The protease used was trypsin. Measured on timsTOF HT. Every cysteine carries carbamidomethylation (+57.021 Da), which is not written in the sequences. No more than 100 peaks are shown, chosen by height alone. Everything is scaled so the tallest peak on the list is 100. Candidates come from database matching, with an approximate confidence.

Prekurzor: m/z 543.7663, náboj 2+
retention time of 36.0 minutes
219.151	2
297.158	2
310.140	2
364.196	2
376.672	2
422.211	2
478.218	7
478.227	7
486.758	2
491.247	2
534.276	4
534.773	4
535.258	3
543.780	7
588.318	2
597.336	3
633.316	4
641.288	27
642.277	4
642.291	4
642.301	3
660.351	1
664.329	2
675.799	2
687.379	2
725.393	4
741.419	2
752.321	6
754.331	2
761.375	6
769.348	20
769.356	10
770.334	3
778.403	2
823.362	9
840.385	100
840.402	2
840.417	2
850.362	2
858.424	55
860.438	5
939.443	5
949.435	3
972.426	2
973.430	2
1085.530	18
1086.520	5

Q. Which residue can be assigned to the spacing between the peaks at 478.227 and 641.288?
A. It works out to 163.061, which fits tyrosine (Y) (residue mass 163.063).

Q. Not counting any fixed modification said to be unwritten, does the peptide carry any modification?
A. No, none to report.

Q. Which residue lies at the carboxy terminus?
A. R (arginine).

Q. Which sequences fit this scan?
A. FVAQYDSTR, 0.99

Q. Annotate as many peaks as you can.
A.
219.151 a2
478.227 y4
641.288 y5
642.291 y5 13C
752.321 y6-NH3
769.348 y6
823.362 y7-NH3
840.385 y7
1086.520 parent

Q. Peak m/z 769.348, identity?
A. What appears at m/z 769.348 is y6, namely the last 6 residues (QYDSTR), charge 1+.

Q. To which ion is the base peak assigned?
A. It is y7 at m/z 840.385: the last 7 residues (AQYDSTR), charge 1+.